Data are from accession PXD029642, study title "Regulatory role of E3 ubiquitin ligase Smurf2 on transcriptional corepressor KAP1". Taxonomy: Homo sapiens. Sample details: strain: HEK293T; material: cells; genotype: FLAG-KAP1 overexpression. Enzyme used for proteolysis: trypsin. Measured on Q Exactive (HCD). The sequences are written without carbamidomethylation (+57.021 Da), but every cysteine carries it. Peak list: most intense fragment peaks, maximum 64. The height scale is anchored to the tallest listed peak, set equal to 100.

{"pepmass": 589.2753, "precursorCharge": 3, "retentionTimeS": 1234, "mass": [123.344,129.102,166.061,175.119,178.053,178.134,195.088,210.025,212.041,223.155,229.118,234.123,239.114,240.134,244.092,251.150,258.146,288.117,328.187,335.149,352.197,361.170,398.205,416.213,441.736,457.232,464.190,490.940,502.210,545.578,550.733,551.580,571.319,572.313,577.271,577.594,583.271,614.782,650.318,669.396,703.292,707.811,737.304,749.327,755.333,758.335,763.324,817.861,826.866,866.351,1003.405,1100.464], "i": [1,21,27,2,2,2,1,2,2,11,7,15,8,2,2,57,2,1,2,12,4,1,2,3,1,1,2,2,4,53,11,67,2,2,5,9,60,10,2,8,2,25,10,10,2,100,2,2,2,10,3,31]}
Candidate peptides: {"IHTGEKPHECLECR": "confident"}
PTMs: only the fixed ones | Molecular formula: C72H116N24O24S2 | Error: +0.3 ppm | Cleavages seen: 12 of 13 | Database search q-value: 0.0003 | Protein's organism: Homo sapiens | Observed mass: 1764.804 Da | Order not fixed by the main ion series: G4-E5
Ions assigned:
ion	m/z
y1	175.12
y2	335.15
y3	464.19
y4	577.27
y5	737.30
y6	866.35
y7	1003.41
y7^2	502.21
y8	1100.46
y8^2	550.73
y9^2	614.78
y11^2	707.81
y12^2	758.34
y13^2	826.87
y13^3	551.58
b2	251.15
b3	352.20
y12-H2O^2	749.33
y13-H2O^2	817.86
b8-H2O^2	441.74
a2	223.16
precursor-H2O^3	583.27
internal HT	239.11
internal EK-H2O	240.13
internal EK	258.15
internal TGE	288.12
internal TGEK	416.21